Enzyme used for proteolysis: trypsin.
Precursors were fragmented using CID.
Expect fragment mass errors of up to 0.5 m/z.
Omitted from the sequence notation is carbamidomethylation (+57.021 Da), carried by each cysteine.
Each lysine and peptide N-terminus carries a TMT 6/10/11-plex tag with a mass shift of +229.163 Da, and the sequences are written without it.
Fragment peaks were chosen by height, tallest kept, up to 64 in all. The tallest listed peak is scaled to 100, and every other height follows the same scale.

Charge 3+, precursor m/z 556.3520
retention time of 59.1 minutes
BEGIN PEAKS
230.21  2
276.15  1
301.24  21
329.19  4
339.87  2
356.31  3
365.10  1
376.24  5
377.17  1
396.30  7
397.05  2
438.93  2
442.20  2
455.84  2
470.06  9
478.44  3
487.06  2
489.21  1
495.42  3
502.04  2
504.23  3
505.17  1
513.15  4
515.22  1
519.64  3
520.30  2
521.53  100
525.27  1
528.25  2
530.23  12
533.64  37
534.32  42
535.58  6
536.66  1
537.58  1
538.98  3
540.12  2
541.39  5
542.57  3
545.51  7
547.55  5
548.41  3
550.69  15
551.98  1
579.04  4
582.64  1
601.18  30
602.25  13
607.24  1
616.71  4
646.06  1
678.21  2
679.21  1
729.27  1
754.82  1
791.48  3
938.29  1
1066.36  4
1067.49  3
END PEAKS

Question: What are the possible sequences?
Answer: VHIVLFQPQK
Conf.: 0.99

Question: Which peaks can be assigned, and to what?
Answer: 301.24: y3^2 or a1, 329.19: b1, 376.24: y1, 377.17: y1 isotope, 396.30: b5^2, 438.93: y5^2, 470.06: b6^2, 495.42: y6^2, 504.23: y2, 505.17: y2 isotope, 534.32: b7^2, 550.69: parent-H2O^3, 601.18: y3, 602.25: y3 isotope, 678.21: b4, 679.21: b4 isotope, 791.48: b5, 1066.36: b7, 1067.49: b7 isotope